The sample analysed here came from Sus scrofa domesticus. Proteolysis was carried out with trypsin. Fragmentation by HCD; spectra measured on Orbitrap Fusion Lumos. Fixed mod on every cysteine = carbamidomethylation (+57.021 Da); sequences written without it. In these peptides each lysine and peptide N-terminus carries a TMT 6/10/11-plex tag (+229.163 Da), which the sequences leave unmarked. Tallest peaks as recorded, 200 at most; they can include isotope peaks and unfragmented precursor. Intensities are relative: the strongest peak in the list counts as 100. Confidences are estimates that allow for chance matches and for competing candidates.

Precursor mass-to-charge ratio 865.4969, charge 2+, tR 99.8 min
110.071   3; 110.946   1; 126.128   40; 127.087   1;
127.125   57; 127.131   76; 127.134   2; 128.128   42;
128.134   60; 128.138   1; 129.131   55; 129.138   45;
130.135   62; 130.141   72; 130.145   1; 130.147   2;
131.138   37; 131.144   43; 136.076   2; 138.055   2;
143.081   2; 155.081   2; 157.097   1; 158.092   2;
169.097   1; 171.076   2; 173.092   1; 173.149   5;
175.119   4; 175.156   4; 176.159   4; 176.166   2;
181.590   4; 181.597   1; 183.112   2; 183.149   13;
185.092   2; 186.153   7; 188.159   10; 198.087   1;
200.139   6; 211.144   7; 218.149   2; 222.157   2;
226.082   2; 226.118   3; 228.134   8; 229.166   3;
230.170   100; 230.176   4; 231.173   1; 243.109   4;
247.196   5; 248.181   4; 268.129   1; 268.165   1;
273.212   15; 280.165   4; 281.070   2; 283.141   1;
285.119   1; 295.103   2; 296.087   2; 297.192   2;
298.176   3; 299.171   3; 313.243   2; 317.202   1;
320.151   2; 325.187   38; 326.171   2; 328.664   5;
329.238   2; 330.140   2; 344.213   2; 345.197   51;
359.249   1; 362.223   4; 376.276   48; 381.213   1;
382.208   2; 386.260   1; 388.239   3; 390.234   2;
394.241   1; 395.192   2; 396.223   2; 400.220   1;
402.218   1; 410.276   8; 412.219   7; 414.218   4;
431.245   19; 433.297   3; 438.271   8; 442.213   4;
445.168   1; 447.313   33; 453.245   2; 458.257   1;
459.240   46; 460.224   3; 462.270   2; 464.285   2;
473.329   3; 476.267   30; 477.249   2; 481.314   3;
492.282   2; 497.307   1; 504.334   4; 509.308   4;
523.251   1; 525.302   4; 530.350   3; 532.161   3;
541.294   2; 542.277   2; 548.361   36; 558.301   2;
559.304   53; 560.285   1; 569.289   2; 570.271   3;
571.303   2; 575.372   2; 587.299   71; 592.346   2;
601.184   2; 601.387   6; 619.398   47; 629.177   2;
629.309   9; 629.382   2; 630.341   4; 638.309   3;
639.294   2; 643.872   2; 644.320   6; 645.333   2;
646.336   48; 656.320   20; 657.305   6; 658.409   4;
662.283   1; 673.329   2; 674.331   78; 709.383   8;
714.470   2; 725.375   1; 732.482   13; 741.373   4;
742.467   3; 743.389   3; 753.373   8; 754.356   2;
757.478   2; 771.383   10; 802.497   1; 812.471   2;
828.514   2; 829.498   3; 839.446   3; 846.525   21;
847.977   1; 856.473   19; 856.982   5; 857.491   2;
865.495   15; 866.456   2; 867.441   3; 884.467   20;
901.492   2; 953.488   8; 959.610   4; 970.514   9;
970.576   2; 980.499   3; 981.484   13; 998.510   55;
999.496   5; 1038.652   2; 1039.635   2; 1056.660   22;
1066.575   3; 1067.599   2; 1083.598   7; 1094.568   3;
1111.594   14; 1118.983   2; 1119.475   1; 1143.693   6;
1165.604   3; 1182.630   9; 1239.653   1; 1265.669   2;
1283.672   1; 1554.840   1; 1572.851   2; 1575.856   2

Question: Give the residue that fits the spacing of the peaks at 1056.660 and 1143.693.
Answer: The match is serine (S): gap 87.033, residue mass 87.032.

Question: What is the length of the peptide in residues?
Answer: Peptide length = 12 residues.

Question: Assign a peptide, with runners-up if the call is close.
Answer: DNQSPINIATAK
Confidence: confident, 99%
Close rivals: none in contention

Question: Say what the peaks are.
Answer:
  376.276 y1
  447.313 y2
  548.361 y3
  619.398 y4
  732.482 y5
  846.525 y6
  959.610 y7
  1056.660 y8
  1143.693 y9
  345.197 b1
  459.240 b2
  587.299 b3
  674.331 b4
  771.383 b5
  884.467 b6
  998.510 b7
  1111.594 b8
  1182.630 b9
  1283.672 b10
  359.249 y1-NH3
  530.350 y3-H2O
  601.387 y4-H2O
  714.470 y5-H2O
  828.514 y6-H2O
  829.498 y6-NH3
  1038.652 y8-H2O
  1039.635 y8-NH3
  442.213 b2-NH3
  569.289 b3-H2O
  570.271 b3-NH3
  656.320 b4-H2O
  657.305 b4-NH3
  753.373 b5-H2O
  754.356 b5-NH3
  867.441 b6-NH3
  980.499 b7-H2O
  981.484 b7-NH3
  1094.568 b8-NH3
  1165.604 b9-NH3
  1265.669 b10-H2O
  317.202 a1
  431.245 a2
  559.304 a3
  646.336 a4
  743.389 a5
  856.473 a6
  970.514 a7
  1083.598 a8
  865.495 prec++
  155.081 internal AT-H2O
  157.097 internal SP-CO
  173.092 internal AT
  183.149 internal PI-CO
  185.092 internal SP
  200.139 internal IN-CO
  211.144 internal PI
  228.134 internal IN
  243.109 internal NQ
  280.165 internal SPI-H2O
  298.176 internal SPI
  299.171 internal NIA
  325.187 internal PIN
  330.140 internal NQS
  400.220 internal NIAT
  412.219 internal SPIN
  438.271 internal PINI
  509.308 internal PINIA
  230.170 cleaved tag
  126.128 reporter
  127.125 reporter
  127.131 reporter
  127.134 reporter
  128.128 reporter
  128.134 reporter
  128.138 reporter
  129.131 reporter
  129.138 reporter
  130.135 reporter
  130.141 reporter
  130.145 reporter
  130.147 reporter
  131.138 reporter
  131.144 reporter
  231.173 cleaved tag 13C

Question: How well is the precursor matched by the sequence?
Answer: Taking 865.4961 as the calculated m/z, the error equals +1.0 ppm.

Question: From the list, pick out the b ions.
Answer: b1, b2, b3, b4, b5, b6, b7, b8, b9 and b10.

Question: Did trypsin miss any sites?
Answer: No site was missed.

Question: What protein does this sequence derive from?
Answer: Carbonic anhydrase 4 (CA4, A0A8D1G474), residues 49 to 60 (shared; other genes: 1).